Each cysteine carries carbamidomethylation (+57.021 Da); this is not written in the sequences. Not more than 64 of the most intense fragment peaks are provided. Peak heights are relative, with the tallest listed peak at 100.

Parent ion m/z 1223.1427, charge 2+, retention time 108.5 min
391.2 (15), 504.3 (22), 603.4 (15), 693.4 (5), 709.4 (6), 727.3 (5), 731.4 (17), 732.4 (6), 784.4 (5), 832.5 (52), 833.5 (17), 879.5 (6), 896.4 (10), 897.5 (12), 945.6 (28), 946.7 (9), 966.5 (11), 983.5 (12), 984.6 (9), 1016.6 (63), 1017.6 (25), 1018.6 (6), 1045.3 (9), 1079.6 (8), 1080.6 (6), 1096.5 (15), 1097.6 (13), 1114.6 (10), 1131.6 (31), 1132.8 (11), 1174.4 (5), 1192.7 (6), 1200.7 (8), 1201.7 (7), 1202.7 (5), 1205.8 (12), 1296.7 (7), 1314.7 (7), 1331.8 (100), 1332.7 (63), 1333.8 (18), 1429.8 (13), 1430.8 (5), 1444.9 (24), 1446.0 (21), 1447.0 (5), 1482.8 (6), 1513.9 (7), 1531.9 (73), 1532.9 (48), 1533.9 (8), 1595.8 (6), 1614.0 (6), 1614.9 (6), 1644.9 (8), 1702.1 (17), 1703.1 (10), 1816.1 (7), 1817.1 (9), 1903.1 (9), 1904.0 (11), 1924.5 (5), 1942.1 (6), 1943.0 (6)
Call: GLGEWSNGLSILSDALTQVIESR
Est. probability: 0.90
Modifications: none | Elemental formula: C106H173N29O37 | Precursor mass error: +6.6 ppm | Matched intensity: 86% | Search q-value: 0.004 | From protein: SET domain-containing protein (Tb11.01.5160, Q382I1) | Protein positions: 66-88 | Taxon: Trypanosoma brucei | Specificity: one end was not made by the enzyme | Residues the ladder does not order: G1-E4, L12-S13, E21-R23
Identified fragments:
391.2,y(3)
504.3,y(4)
603.4,y(5)
727.3,b(7)-NH3
731.4,y(6)
732.4,y(6) M+1
784.4,b(8)-NH3
832.5,y(7)
833.5,y(7) M+1
896.4,b(9)-H2O
897.5,b(9)-NH3
945.6,y(8)
946.7,y(8) M+1
983.5,b(10)-H2O
984.6,b(10)-H2O M+1
1016.6,y(9)
1017.6,y(9) M+1
1045.3,y(19) 2+
1096.5,b(11)-H2O
1114.6,b(11)
1131.6,y(10)
1132.8,y(10) M+1
1200.7,y(11)-H2O
1296.7,b(13)-H2O
1331.8,y(12)
1332.7,y(12) M+1
1429.8,b(14)
1430.8,b(14) M+1
1444.9,y(13)
1446.0,y(13) M+1
1482.8,b(15)-H2O
1513.9,y(14)-H2O
1531.9,y(14)
1532.9,y(14) M+1
1595.8,b(16)-H2O
1614.0,b(16)
1614.9,b(16) M+1
1644.9,y(15)
1702.1,y(16)
1703.1,y(16) M+1
1816.1,y(17)
1817.1,y(17) M+1
1903.1,y(18)
1904.0,y(18) M+1
1942.1,b(19)
1943.0,b(19) M+1

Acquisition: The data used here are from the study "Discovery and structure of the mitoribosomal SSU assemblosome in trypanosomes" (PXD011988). Source species: Trypanosoma brucei brucei TREU927. Sample details: strain: TREU927; material: affinity-purified mitoribosomal small subunit assembly intermediate. Proteins were subjected to digestion with trypsin. Acquisition instrument: LTQ Orbitrap Elite. Fragment tolerance: 0.5 m/z.